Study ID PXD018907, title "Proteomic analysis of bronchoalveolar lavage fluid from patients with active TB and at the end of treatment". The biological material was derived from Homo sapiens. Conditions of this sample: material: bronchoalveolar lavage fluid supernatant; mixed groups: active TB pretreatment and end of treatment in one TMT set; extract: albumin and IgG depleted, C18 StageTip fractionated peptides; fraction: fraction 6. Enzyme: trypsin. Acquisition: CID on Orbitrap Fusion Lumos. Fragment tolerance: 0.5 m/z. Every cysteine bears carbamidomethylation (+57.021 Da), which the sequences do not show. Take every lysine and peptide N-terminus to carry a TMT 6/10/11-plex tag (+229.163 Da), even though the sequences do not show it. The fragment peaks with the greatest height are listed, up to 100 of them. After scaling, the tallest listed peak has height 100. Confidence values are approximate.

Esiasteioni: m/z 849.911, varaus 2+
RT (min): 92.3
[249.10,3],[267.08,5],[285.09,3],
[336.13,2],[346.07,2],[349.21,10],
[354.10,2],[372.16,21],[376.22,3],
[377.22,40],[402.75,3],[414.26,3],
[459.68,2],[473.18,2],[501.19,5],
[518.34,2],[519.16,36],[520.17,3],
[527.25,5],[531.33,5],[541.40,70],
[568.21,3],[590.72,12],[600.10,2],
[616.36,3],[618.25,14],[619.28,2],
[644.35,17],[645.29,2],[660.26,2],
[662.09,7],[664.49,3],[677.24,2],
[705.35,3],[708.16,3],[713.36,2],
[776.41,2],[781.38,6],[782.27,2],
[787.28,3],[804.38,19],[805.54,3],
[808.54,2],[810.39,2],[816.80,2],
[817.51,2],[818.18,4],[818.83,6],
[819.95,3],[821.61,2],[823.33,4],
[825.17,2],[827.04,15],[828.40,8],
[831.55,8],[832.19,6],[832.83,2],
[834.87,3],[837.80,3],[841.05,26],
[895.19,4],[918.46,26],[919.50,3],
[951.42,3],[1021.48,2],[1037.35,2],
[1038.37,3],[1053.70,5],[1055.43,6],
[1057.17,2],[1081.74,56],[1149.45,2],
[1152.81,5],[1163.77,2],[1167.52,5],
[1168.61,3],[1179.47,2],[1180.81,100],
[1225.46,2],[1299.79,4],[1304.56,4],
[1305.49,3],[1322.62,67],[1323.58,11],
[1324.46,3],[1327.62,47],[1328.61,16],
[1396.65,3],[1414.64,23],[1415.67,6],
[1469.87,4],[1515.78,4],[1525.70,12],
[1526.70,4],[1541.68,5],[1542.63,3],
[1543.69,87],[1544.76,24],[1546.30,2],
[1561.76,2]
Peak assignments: {"y2 +EH": 285.09, "y3 +S": 372.16, "y4 +F": 519.16, "y5 +V": 618.25, "y6 +Y": 781.38, "y8 +CN": 1055.43, "y10 +GL": 1225.46, "y11 +P": 1322.62, "b1 +F": 377.22, "b3 +PG": 531.33, "b4 +L": 644.35, "b5 +C": 804.38, "b6 +N": 918.46, "b9 +YVF": 1327.62, "b10 +S": 1414.64, "b11 +E": 1543.69, "y2-H2O": 267.08, "y3-H2O": 354.10, "y4-H2O": 501.19, "y8-H2O": 1037.35, "y8-NH3": 1038.37, "y11-H2O": 1304.56, "b10-H2O": 1396.65, "b11-H2O": 1525.70, "a1": 349.21, "a4": 616.36, "a5": 776.41, "parent-H2O++": 841.05, "y4 13C": 520.17, "y5 13C": 619.28, "b4 13C": 645.29, "y6 13C": 782.27, "b5 13C": 805.54, "b6 13C": 919.50, "y11 13C": 1323.58, "b9 13C": 1328.61, "b10 13C": 1415.67, "b11 13C": 1544.76}
Top candidate: FPGLCNYVFSEH
P(correct): 99%
Other contenders: none close
Modifications: only the fixed ones | Calculated mass: 1697.8075 Da | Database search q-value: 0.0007 | Measured neutral mass: 1697.807 Da